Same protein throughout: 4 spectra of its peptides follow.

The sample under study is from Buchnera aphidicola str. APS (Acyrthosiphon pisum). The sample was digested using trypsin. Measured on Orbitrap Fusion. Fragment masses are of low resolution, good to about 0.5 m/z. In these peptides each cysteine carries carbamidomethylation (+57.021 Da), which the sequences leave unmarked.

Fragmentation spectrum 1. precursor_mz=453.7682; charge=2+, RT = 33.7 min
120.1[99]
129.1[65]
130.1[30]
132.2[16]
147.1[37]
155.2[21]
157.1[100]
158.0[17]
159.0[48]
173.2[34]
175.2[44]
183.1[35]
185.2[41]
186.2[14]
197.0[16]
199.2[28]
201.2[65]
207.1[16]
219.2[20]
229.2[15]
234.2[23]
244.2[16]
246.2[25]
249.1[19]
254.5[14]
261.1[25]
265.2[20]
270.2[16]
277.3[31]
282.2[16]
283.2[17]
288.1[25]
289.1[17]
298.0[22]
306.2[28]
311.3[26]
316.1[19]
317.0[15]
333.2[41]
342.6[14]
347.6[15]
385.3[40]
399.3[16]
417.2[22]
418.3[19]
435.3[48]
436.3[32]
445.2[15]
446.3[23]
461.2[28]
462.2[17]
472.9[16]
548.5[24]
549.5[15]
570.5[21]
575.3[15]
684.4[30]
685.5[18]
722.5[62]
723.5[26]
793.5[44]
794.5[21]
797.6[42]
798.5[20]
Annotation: y1 = 147.1, y2 = 246.2, y3 = 333.2, y4 = 446.3, y5 = 575.3, y6 = 722.5, y7 = 793.5, b2 = 185.2, y1-H2O = 129.1, y2-NH3 = 229.2, a2 = 157.1, F immonium = 120.1, y6 M+1 = 723.5, y7 M+1 = 794.5
Sequence: LAFELSVK (almost certain)

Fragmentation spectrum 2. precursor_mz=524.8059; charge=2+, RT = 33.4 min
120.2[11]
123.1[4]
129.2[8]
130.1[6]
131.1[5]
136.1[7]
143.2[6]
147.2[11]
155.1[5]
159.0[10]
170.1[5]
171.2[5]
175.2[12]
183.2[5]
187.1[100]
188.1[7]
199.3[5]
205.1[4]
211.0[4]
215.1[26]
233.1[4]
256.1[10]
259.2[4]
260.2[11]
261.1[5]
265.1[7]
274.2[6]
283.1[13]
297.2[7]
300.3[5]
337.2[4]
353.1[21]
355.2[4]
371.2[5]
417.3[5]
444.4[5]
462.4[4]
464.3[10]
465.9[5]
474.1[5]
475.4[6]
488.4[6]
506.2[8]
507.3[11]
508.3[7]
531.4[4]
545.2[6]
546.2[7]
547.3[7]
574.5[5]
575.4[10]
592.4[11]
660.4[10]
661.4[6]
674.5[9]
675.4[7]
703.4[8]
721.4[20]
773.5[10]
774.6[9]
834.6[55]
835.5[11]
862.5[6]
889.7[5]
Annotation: y1 = 147.2, y2 = 260.2, y4 = 464.3, y5 = 592.4, y6 = 721.4, y7 = 834.6, b2 = 215.1, y1-H2O = 129.2, y5-NH3 = 575.4, y6-H2O = 703.4, a2 = 187.1, a3 = 300.3, F immonium = 120.2, y7 M+1 = 835.5
Sequence: TLLEQGFIK (almost certain)

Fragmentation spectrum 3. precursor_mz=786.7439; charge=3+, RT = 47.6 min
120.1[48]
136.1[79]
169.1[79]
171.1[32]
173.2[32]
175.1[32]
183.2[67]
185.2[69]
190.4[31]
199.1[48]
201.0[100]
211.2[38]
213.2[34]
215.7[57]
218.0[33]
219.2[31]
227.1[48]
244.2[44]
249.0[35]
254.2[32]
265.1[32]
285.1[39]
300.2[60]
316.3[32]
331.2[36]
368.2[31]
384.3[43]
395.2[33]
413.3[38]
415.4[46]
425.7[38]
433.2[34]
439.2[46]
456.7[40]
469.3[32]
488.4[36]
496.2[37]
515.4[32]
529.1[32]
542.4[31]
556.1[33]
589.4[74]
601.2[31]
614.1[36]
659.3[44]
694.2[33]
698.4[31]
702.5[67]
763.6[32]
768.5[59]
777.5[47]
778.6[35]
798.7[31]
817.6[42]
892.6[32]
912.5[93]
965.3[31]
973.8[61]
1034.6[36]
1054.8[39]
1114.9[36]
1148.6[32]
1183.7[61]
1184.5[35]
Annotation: y1 = 175.1, y5 = 589.4, y6 = 702.5, y8 = 912.5, y11 = 1183.7, y17++ = 973.8, b3 = 300.2, b4 = 413.3, a2 = 173.2, F immonium = 120.1, y11 M+1 = 1184.5
Sequence: EAVLPFDKFQGVDPILGPEMR (almost certain)

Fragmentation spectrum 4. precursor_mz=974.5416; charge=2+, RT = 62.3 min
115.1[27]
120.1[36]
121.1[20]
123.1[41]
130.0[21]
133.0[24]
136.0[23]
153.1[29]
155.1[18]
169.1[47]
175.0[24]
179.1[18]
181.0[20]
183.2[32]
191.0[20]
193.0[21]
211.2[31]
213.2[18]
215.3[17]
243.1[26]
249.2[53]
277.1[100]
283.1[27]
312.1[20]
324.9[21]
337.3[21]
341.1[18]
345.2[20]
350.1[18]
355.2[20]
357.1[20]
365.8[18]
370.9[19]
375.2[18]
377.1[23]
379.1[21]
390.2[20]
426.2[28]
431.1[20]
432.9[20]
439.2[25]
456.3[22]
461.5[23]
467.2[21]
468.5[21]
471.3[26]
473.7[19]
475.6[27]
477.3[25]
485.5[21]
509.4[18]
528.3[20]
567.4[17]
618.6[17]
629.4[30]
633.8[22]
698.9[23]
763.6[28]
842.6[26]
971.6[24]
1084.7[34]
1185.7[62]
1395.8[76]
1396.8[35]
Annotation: y5 = 629.4, y7 = 842.6, y8 = 971.6, y9 = 1084.7, y10 = 1185.7, y12 = 1395.8, b2 = 277.1, b6 = 763.6, a2 = 249.2, F immonium = 120.1, Y immonium = 136.0, y12 M+1 = 1396.8
Sequence: LYFEPITLENVLEIVR (almost certain)

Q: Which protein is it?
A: Carbamoyl phosphate synthase large chain (carB, P57244).

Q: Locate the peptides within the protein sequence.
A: LYFEPITLENVLEIVR (616-631), LAFELSVK (816-823), TLLEQGFIK (873-881), EAVLPFDKFQGVDPILGPEMR (892-912).

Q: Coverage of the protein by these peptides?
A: They cover 5% of the protein, 54 of its 1079 residues.